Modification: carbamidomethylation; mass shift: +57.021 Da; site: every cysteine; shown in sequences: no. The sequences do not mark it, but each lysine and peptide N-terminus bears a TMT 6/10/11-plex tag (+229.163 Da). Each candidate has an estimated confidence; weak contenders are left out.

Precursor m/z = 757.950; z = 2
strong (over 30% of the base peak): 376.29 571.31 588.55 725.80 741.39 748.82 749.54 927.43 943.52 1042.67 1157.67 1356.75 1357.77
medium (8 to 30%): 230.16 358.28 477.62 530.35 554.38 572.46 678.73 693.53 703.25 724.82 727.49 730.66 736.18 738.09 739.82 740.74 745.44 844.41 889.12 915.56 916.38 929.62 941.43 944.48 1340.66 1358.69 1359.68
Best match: ATATHTDVLK
Estimated probability: 0.95
Could also be: -
Modified residues: only the fixed ones; Intensity explained: 27%; Bond coverage: 5 of 9; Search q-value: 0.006; From protein: Nucleolar protein 6 (NOL6, Q9H6R4); Organism: Homo sapiens; Residues whose order the peaks leave open: A1-A3, H5-T6, V8-L9
Interpreted peaks:
| m/z | ion |
|---|---|
| 358.28 | y1-H2O |
| 376.29 | y1 |
| 588.55 | y3 |
| 693.53 | b5-H2O |
| 703.25 | y4 |
| 748.82 | prec-H2O++ |
| 927.43 | b7 |
| 941.43 | y6 |
| 1042.67 | y7 |

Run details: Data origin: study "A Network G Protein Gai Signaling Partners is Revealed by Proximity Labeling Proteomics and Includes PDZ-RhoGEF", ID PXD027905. The sample was prepared from Homo sapiens. enzyme=trypsin. Which instrument and fragmentation? Orbitrap Fusion and CID. MS2 resolution: low (0.5 m/z tolerance).